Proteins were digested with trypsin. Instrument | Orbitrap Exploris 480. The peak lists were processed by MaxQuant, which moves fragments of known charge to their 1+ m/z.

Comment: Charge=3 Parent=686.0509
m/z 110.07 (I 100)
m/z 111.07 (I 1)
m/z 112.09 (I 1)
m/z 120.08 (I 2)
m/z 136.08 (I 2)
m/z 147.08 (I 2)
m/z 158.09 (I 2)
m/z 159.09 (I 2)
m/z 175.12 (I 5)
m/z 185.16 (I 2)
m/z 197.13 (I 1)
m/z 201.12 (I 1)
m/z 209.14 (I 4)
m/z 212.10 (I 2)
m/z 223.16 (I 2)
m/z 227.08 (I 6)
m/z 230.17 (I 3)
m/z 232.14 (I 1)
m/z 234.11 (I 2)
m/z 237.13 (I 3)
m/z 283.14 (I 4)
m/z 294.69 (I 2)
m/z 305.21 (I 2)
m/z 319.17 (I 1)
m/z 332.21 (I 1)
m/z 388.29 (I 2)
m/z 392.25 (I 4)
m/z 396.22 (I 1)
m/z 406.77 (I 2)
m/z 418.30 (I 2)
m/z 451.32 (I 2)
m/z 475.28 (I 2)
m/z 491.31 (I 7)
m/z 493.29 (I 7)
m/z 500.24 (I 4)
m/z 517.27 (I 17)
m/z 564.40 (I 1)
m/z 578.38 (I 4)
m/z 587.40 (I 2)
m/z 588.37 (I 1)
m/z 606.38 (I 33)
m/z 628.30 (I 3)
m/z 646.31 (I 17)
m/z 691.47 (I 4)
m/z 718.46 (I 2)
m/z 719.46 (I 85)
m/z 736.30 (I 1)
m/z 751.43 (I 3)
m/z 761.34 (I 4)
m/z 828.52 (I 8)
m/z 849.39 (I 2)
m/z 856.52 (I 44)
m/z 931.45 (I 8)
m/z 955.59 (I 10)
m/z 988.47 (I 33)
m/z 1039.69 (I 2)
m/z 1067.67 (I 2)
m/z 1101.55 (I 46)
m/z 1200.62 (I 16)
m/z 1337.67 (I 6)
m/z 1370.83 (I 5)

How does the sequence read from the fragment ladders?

Precursor m/z = 686.0509, charge = 3+, neutral mass = 2055.131 Da.

y-ion ladder, read starting at the C-terminus, from H2O plus a proton (19.018):
y1 175.12: +156.10 = R
y2 232.14: +57.02 = G
y3 319.17: +87.03 = S
y5 517.27: +198.10 = a gap that fits P + T (order open)
y6 646.31: +129.04 = E
y7 761.34: +115.03 = D
y9 931.45: +170.11 = a gap that fits A + V, or G + L/I (order open)
y10 988.47: +57.02 = G
y11 1101.55: +113.08 = L/I
y12 1200.62: +99.07 = V
y13 1337.67: +137.05 = H
What is left from the last y ion to MH+: 718.47 = a stretch that the mass alone does not identify

b series (read from the N-terminus; start 1.007, a proton):
b1 392.25: +391.24 = S with the terminal +304.21
b2 493.29: +101.04 = T
b3 606.38: +113.09 = L/I
b4 719.46: +113.08 = L/I
b5 856.52: +137.06 = H
b6 955.59: +99.07 = V

Together the steps give [TMTpro]-STLLHVLG<170.11>DE<198.10>SGR, with each open stretch written as its mass. L stands for leucine or isoleucine, which have the same mass.

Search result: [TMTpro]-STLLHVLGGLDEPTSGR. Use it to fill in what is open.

- GL: calculated 170.106, observed 170.11
- PT: calculated 198.100, observed 198.10
The peptide's calculated mass is 2055.129 Da.

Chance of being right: 99%
Peaks accounted for: 110.07 imm. H; 112.09 imm. R-NH3; 158.09 y1-NH3; 175.12 y1; 209.14 internal HV-CO; 232.14 y2; 237.13 internal HV; 305.21 cleaved tag; 319.17 y3; 392.25 b1; 475.28 b2-H2O; 493.29 b2; 500.24 y5-NH3; 517.27 y5; 578.38 a3; 588.37 b3-H2O; 606.38 b3; 628.30 y6-H2O; 646.31 y6; 691.47 a4; 719.46 b4; 761.34 y7; 828.52 a5; 856.52 b5; 931.45 y9; 955.59 b6; 988.47 y10; 1101.55 y11; 1200.62 y12; 1337.67 y13